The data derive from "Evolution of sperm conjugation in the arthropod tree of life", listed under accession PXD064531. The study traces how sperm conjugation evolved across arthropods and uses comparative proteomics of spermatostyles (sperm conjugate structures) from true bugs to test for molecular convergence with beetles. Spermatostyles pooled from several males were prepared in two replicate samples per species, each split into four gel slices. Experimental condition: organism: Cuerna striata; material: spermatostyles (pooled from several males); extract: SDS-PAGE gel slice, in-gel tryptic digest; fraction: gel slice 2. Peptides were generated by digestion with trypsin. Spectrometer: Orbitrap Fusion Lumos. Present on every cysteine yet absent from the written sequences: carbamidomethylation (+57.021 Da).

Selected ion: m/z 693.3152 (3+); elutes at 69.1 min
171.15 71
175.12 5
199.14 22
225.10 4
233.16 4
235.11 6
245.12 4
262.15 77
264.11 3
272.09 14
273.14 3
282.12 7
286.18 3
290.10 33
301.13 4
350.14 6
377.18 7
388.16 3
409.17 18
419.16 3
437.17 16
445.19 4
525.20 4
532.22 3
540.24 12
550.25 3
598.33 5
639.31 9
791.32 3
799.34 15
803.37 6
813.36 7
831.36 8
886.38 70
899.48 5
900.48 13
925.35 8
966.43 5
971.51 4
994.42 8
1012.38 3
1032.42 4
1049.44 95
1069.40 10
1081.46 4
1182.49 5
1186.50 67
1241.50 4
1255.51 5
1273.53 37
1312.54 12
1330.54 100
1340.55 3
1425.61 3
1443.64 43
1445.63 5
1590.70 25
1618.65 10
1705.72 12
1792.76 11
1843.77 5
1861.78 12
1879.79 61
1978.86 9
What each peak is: 175.12 is y1 | 262.15 is y2 | 377.18 is y3 | 540.24 is y4 | 639.31 is y5 | 799.34 is y6 | 886.38 is y7 | 1049.44 is y8 | 1186.50 is y9 | 1273.53 is y10 | 1330.54 is y11 | 1443.64 is y12 | 1590.70 is y13 | 1705.72 is y14 | 1792.76 is y15 | 1879.79 is y16 | 1978.86 is y17 | 199.14 is b2 | 286.18 is b3 | 245.12 is y2-NH3 | 1032.42 is y8-NH3 | 1255.51 is y10-H2O | 1312.54 is y11-H2O | 1425.61 is y12-H2O | 1861.78 is y16-H2O | 171.15 is a2 | 225.10 is SH internal | 264.11 is GSH-H2O internal | 272.09 is SSD-H2O internal | 273.14 is HY-CO internal | 282.12 is GSH internal | 290.10 is SSD internal | 301.13 is HY internal | 350.14 is SDF internal | 388.16 is SHY internal | 437.17 is SSDF internal
Proposed sequence: VVSSDFIGSHYSCVYDSR
Confidence: very high, 99%
Molecular formula: C90H132N24O31S | Error: +1.3 ppm | Matched intensity: 84% | Backbone bonds with an ion: 17 of 17 | Order not fixed by the main ion series: none